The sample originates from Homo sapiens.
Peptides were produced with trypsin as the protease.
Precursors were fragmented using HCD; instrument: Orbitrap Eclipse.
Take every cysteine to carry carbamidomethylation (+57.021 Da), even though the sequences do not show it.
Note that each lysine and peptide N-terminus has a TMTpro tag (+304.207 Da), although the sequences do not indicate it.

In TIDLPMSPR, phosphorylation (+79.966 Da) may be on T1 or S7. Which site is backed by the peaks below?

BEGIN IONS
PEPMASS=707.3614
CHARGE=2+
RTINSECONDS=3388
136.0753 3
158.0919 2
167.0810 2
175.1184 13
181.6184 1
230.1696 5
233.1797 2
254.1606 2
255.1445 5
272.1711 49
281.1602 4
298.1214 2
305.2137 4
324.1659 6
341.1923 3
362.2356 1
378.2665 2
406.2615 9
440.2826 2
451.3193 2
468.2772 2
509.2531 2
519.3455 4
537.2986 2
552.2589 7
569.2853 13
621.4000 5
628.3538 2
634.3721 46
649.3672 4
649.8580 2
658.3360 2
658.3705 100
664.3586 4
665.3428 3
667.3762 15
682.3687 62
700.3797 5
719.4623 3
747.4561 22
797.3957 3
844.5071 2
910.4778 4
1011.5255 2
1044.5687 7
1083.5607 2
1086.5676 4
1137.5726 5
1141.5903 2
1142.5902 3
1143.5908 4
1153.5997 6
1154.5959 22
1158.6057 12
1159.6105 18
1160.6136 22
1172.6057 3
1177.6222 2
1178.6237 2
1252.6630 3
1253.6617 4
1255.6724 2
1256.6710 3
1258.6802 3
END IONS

Checked against b1 at 406.2615, b3 at 634.3721 and b4 at 747.4561: S7 fits, no fit for T1. The site of modification is S7; the peptide is TIDLPMS(ph)PR.

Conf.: 99%
Fragment matches:
158.09	y1-NH3
175.12	y1
254.16	y2-H2O
255.14	y2-NH3
272.17	y2
305.21	whole tag
341.19	y3-H3PO4
378.27	a1
406.26	b1
519.35	b2
569.29	y5-H3PO4
634.37	b3
658.37	precursor-H3PO4^2+
682.37	y6-H3PO4
719.46	a4
747.46	b4
797.40	y7-H3PO4
844.51	b5
910.48	y8-H3PO4
1044.57	b7-H3PO4